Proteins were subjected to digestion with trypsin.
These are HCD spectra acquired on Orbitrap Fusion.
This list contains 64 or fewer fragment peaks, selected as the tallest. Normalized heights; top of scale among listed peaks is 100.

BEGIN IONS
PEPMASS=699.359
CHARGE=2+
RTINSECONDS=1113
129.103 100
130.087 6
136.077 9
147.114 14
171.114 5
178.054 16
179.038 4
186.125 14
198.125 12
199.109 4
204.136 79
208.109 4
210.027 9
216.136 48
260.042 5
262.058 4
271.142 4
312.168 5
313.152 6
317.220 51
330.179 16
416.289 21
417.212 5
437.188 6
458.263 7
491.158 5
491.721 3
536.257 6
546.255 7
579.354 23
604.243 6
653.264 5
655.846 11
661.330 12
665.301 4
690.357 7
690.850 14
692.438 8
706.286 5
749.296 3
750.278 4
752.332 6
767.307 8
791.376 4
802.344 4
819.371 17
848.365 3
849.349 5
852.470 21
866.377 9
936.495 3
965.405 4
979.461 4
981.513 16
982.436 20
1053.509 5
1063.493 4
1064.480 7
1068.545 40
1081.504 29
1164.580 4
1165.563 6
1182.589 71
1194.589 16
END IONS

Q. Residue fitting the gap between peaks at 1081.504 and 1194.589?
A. The observed gap, 113.085, agrees with the residue mass of leucine or isoleucine (L/I), 113.084.

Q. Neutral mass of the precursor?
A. 1396.703 Da, found by subtracting 1.00728 from the m/z and multiplying the difference by 2.

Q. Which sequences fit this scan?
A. SKNSEC[+57.0215]IYVIGK
Confidence in the match: very strong, 99%

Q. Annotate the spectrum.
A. 129.10 -> y1-H2O | 130.09 -> y1-NH3 | 136.08 -> imm(Y) | 147.11 -> y1 | 171.11 -> int. IG | 186.13 -> y2-H2O | 198.13 -> b2-H2O | 199.11 -> b2-NH3 | 204.14 -> y2 | 216.14 -> b2 | 312.17 -> b3-H2O | 313.15 -> b3-NH3 | 317.22 -> y3 | 330.18 -> b3 | 416.29 -> y4 | 417.21 -> b4 | 437.19 -> int. C[+57.0215]IY | 491.16 -> int. NSEC[+57.0215] | 491.72 -> b8^2+ | 536.26 -> int. C[+57.0215]IYV | 546.26 -> b5 | 579.35 -> y5 | 655.85 -> y11^2+ | 690.36 -> parent-H2O^2+ | 690.85 -> parent-NH3^2+ | 692.44 -> y6 | 706.29 -> b6 | 791.38 -> a7 | 802.34 -> b7-NH3 | 819.37 -> b7 | 852.47 -> y7 | 965.41 -> b8-NH3 | 981.51 -> y8 | 982.44 -> b8 | 1053.51 -> a9 | 1063.49 -> b9-H2O | 1064.48 -> b9-NH3 | 1068.55 -> y9 | 1081.50 -> b9 | 1164.58 -> y10-H2O | 1165.56 -> y10-NH3 | 1182.59 -> y10 | 1194.59 -> b10

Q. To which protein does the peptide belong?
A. DUF4340 domain-containing protein (KsCSTR_20450, Q1Q2S8, Kuenenia stuttgartiensis), residues 739 to 750; it is shared, with other genes numbering 1.

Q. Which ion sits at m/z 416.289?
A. That's y4 at m/z 416.289, in other words the last 4 residues (VIGK), charge 1+.

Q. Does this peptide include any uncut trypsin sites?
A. n = 1; after K2.

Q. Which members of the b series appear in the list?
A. b2, b3, b4, b5, b6, b7, b8, b9 and b10.